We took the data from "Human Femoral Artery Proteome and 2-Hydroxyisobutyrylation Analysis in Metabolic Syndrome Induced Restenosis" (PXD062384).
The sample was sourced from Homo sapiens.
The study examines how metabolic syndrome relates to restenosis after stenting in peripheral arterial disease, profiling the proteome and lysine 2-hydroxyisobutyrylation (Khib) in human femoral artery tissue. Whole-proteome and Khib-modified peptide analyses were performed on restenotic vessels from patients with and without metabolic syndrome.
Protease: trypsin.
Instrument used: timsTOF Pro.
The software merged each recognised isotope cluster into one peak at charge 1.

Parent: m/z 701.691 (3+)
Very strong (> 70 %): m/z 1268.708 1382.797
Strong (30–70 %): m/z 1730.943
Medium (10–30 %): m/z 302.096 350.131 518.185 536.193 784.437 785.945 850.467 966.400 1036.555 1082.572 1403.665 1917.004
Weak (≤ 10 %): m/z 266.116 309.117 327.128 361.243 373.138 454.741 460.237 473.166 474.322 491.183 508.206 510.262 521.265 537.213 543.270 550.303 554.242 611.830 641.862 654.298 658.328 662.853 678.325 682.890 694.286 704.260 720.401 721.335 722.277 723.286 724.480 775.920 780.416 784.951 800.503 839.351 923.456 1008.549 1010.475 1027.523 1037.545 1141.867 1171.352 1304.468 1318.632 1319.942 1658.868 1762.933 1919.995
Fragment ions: y3 +TLK (361.243), y4 +L (474.322), y6 +HL (724.480), y11 (1268.708), y13^2 +WL (784.437), y14 +Y (1730.943), y16 +GE (1917.004), b4 (373.138), b5 +Y (536.193), b6 +W (722.277), y12-NH3^2 (682.890), y13-NH3^2 (775.920), b5-H2O (518.185), b6-H2O (704.260), a5 (508.206), a6 (694.286)
Candidates, best first:
- ADGEYWLGLQN[+0.9840]MHLLTLK - 0.60
- ADGEYWLGLQ[+0.9840]NMHLLTLK - 0.25
The site of the modification is ambiguous.
Protein match: Microfibril-associated glycoprotein 4 (MFAP4, P55083) | Residues: 106-123 | Organism: Homo sapiens